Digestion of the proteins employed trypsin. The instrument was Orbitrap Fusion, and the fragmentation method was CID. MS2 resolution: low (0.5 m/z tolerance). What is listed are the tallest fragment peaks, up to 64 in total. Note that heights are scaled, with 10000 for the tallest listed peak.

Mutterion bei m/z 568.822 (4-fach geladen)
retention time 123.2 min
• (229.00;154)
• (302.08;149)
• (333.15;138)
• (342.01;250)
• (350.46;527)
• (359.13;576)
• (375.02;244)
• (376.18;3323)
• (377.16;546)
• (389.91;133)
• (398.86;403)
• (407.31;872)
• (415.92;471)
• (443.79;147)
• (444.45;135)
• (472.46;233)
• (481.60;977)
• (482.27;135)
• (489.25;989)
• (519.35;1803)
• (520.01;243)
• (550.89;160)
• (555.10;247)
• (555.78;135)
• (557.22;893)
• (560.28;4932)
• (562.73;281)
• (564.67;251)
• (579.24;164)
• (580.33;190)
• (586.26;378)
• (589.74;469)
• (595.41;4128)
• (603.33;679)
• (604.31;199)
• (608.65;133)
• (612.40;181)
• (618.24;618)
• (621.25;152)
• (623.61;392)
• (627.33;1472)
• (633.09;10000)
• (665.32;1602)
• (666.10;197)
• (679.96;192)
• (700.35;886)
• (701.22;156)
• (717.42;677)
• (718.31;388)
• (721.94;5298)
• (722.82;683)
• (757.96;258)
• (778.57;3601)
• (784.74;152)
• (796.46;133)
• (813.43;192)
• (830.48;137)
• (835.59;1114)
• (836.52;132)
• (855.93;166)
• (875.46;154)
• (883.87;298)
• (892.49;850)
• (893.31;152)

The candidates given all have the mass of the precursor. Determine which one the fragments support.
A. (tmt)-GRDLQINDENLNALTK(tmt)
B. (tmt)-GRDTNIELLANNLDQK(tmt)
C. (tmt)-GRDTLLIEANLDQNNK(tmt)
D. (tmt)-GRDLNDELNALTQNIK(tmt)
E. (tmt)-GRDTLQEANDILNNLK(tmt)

Best fit: E
Count the b and y ions that match: 4 for A, 4 for B, 4 for C, 7 for D and 16 for E.

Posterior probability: 0.99
Assigned peaks:
ion	m/z
y1	376.18
y2	489.25
y3	603.33
y4	717.42
y5 2+	415.92
b10 2+	665.32
b11 2+	721.94
b12 2+	778.57
b13 2+	835.59
b14 2+	892.49
y3-NH3	586.26
y4-NH3	700.35
y1 13C	377.16
y3 13C	604.31
y4-NH3 13C	701.22
y4 13C	718.31